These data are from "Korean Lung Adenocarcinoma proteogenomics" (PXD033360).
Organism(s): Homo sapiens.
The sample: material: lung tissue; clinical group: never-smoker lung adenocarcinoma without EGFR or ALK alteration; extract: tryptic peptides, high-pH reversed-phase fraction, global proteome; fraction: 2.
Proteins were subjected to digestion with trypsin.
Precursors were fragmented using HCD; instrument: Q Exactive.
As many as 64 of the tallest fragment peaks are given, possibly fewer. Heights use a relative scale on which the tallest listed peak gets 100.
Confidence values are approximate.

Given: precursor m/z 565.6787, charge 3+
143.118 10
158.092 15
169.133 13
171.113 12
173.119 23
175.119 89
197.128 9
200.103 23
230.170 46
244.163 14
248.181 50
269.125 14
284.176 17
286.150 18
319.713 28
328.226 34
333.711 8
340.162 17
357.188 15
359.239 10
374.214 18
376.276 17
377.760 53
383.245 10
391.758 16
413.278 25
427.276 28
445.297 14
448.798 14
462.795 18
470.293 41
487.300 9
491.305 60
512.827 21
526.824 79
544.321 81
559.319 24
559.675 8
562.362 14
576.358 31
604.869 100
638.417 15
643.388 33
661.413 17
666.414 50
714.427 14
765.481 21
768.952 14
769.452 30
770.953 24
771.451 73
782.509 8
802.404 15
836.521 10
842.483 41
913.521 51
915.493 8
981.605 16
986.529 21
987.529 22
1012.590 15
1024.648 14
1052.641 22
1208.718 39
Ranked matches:
1. [TMT6plex]-TRPVVAAGAVGLAQR, almost certain
Mods: a TMT 6/10/11-plex tag on the N-terminus
Formula: C71[13C]4H132N23[15N]O20
Calculated monoisotopic mass: 1694.0154 Da
Mass error: -0.7 ppm
Bonds covered: 11 of 14
Source protein: Medium-chain specific acyl-CoA dehydrogenase, mitochondrial (ACADM, P11310)
Residues whose order the peaks leave open: T1-R2, P3-V4, A13-Q14
Interpreted peaks: 143.118 (internal-VA-CO), 158.092 (y1-NH3), 169.133 (internal-PV-CO), 171.113 (internal-VA), 175.119 (y1), 197.128 (internal-PV), 200.103 (internal-AQ), 230.170 (whole tag), 244.163 (b2(2+)), 284.176 (b3-NH3(2+)), 286.150 (y2-NH3), 333.711 (b4-NH3(2+)), 357.188 (y3-NH3), 374.214 (y3), 383.245 (b5-NH3(2+)), 391.758 (b5(2+)), 427.276 (b6(2+)), 462.795 (b7(2+)), 470.293 (b2-NH3), 487.300 (y4), 491.305 (b8(2+)), 526.824 (b9(2+)), 544.321 (y5), 559.675 (precursor-H2O(3+)), 576.358 (b10(2+)), 604.869 (b11(2+)), 643.388 (y6), 661.413 (b12(2+)), 666.414 (b4-NH3), 714.427 (y7), 765.481 (b5-NH3), 771.451 (y8), 782.509 (b5), 836.521 (b6-NH3), 842.483 (y9), 913.521 (y10), 981.605 (b8), 1012.590 (y11), 1024.648 (a9), 1052.641 (b9)